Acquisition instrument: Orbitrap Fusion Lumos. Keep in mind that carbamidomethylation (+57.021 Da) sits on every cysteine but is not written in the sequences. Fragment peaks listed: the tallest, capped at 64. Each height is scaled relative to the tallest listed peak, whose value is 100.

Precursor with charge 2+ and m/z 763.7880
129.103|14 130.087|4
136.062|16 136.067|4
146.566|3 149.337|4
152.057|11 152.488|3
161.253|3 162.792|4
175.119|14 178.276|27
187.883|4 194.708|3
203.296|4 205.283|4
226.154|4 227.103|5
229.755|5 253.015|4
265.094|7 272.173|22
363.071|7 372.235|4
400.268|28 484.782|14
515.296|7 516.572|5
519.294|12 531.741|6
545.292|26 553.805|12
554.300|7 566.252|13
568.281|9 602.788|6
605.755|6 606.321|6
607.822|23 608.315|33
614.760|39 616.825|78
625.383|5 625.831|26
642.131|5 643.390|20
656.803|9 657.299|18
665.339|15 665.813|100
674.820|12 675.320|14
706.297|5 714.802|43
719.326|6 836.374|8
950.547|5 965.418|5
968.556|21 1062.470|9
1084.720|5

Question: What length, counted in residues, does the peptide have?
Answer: 12 residues long.

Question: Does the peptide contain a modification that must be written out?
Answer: Yes, namely phosphorylation on S1, phosphorylation on S3 and phosphorylation on S4.

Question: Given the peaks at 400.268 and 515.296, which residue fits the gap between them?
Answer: With a residue mass of 115.027, aspartate (D) matches the gap of 115.028.

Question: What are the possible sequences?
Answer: S(ph)GS(ph)S(ph)PEVKDKPR
Certainty: 99%
Not ruled out: none found

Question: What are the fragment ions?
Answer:
y1 175.119
y2 272.173
y3 400.268
y8++ 484.782
y4 515.296
y9-H3PO4++ 519.294
y9++ 568.281
y10-H3PO4++ 602.788
y5-H2O 625.383
y5 643.390
p-H3PO4++ 714.802
y8-H2O 950.547
y8 968.556

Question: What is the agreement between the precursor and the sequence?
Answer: The mass error is -0.1 ppm, as the calculated m/z is 763.7881.

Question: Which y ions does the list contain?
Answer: y1, y2, y3, y4, y5, y8 and y9.